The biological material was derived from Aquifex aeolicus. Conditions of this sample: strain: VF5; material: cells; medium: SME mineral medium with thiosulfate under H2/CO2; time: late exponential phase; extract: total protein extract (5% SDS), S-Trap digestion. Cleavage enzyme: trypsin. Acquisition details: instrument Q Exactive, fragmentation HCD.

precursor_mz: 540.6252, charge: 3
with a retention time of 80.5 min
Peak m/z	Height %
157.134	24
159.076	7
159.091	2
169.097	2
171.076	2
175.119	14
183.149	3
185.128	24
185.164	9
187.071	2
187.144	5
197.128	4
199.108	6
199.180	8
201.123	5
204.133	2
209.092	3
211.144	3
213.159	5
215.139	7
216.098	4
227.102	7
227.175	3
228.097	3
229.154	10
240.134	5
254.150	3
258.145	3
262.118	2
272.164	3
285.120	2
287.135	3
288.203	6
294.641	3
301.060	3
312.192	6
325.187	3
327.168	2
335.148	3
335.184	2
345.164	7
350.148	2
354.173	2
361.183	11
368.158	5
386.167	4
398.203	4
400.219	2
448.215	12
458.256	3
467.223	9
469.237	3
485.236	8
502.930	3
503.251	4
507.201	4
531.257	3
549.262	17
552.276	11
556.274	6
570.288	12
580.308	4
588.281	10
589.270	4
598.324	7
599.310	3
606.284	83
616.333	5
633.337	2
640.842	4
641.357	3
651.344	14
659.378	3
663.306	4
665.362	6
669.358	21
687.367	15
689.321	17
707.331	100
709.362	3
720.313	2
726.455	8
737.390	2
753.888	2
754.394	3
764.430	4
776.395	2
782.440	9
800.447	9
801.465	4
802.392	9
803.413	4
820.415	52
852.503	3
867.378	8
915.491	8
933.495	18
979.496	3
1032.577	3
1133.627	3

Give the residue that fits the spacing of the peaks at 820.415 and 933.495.
Delta = 113.080; match: leucine or isoleucine (L/I) (residue mass 113.084).

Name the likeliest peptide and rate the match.
LASAGSTVIITGTSGER
Conf.: 99%
Runners-up: none

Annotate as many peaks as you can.
157.134: a2+, 159.076: AS internal, 175.119: y1+, 185.128: b2+, 185.164: VI-CO internal, 187.071: GE internal, 187.144: IT-CO internal, 197.128: IT-H2O internal, 199.180: II-CO internal, 201.123: TV internal, 213.159: VI internal, 215.139: IT internal, 216.098: y4-NH3++, 227.175: II internal, 254.150: b3-H2O+, 272.164: b3+, 287.135: y2-NH3+, 294.641: y6-H2O++, 325.187: b4-H2O+, 345.164: y7-H2O++, 354.173: y7++, 361.183: y3+, 400.219: b5+, 448.215: y4+, 469.237: b6-H2O+, 502.930: y16+++, 531.257: y5-H2O+, 549.262: y5+, 570.288: b7-H2O+, 606.284: y6+, 669.358: b8-H2O+, 687.367: b8+, 689.321: y7-H2O+, 707.331: y7+, 709.362: y15-H2O++, 753.888: y16++, 754.394: y16++ M+1, 782.440: b9-H2O+, 800.447: b9+, 820.415: y8+, 915.491: y9-H2O+, 933.495: y9+, 1032.577: y10+